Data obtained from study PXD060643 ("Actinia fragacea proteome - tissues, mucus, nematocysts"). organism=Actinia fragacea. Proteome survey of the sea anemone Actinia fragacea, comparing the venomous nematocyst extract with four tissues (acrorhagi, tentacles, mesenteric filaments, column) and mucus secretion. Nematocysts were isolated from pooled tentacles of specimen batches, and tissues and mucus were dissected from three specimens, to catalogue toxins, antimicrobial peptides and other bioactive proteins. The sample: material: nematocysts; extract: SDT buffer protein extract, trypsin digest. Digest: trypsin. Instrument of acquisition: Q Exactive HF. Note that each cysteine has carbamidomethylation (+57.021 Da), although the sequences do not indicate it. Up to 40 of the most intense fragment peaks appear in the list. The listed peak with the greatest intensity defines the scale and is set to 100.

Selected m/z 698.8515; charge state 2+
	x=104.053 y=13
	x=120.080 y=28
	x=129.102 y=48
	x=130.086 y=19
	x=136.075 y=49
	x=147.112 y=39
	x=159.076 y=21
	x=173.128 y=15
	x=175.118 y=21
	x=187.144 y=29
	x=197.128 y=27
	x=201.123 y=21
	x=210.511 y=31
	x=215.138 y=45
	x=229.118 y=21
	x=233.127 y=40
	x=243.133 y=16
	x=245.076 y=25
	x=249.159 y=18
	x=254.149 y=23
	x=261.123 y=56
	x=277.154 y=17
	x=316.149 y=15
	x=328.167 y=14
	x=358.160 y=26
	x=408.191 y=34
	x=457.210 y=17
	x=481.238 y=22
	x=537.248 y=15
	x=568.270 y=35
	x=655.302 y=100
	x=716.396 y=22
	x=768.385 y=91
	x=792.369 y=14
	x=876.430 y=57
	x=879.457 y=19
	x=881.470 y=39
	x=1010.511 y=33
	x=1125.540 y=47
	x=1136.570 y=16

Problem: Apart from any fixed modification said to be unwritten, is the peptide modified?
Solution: No, none to report.

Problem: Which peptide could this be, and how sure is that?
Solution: ASLDELLSSGNYK - very strong

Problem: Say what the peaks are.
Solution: y1-H2O+ (129.102), y1-NH3+ (130.086), immonium Y (136.075), y1+ (147.112), b2+ (159.076), SL-CO internal (173.128), SL internal (201.123), EL-CO internal (215.138), LD internal (229.118), EL internal (243.133), DE internal (245.076), b3-H2O+ (254.149), SLD internal (316.149), LDE internal (358.160), y4+ (481.238), y5+ (568.270), y6+ (655.302), y7+ (768.385), y8+ (881.470), y9+ (1010.511), y10+ (1125.540)